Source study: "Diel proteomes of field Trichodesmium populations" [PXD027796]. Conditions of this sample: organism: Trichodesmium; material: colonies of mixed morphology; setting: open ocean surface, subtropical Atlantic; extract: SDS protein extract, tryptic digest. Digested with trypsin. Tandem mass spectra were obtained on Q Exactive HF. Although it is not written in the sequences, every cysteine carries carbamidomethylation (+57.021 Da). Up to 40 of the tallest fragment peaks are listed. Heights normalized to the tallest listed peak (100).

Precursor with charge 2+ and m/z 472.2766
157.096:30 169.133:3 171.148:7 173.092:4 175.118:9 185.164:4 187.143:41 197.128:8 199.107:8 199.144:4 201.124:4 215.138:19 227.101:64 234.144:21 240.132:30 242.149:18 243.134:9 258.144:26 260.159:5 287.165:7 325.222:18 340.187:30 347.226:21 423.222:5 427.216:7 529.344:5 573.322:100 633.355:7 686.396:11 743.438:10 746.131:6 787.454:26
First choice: GVTLPEISK
Certainty: high, 98%
Modifications: none
Molecular formula: C42H74N10O14
Mass error: +0.1 ppm
Matched intensity: 79%
Backbone bonds with an ion: 5 of 8
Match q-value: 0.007
Residues whose order the peaks leave open: G1-V2, P5-E6, S8-K9
Matched peaks: b_2 (157.096) | internal-TL-CO (187.143) | internal-TL-H2O (197.128) | internal-PE-CO (199.107) | internal-VT (201.124) | internal-TL (215.138) | internal-PE (227.101) | y_2 (234.144) | b_3-H2O (240.132) | internal-EI (243.134) | b_3 (258.144) | y_5++ (287.165) | internal-LPE (340.187) | y_3 (347.226) | internal-PEIS (427.216) | y_5 (573.322) | y_7 (787.454)